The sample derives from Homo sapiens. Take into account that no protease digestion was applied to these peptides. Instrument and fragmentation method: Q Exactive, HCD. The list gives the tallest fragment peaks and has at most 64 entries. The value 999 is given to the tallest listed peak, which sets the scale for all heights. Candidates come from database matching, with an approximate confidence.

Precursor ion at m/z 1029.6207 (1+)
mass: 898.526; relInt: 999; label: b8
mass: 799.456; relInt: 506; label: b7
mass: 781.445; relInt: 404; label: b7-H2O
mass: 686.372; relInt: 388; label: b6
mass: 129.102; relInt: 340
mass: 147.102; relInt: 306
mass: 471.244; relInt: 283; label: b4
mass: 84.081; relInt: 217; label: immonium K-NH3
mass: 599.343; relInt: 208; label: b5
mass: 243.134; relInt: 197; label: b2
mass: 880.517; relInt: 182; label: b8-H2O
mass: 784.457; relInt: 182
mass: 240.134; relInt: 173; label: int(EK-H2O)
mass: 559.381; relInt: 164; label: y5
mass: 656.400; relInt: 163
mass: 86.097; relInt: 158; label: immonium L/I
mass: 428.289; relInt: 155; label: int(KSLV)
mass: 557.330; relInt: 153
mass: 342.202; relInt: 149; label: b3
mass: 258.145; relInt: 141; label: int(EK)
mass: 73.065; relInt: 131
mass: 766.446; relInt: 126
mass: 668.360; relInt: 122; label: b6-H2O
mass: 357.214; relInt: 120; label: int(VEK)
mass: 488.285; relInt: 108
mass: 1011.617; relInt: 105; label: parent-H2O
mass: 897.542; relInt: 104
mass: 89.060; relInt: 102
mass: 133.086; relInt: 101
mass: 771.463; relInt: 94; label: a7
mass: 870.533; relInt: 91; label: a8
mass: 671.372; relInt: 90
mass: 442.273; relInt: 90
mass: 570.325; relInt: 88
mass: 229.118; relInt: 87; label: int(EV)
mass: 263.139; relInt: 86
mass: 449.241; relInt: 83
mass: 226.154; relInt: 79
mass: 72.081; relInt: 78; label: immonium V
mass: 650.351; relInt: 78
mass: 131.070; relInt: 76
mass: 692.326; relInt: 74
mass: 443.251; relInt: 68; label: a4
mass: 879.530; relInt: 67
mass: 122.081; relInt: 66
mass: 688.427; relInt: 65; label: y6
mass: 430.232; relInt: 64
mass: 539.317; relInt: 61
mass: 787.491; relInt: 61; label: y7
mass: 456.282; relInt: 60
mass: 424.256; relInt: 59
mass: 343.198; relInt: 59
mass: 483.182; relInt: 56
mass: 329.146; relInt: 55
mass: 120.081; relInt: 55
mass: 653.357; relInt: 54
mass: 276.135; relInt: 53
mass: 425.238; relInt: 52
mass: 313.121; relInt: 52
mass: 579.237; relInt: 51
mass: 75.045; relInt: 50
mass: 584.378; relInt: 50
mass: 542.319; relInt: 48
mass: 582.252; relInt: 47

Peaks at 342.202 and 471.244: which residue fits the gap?
gap=129.042; residue=glutamate (E); residue mass=129.043

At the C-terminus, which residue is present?
Leucine or isoleucine [L/I].

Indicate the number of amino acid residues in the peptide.
9 residues.

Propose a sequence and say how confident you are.
1. LEVEKSLVL: 99%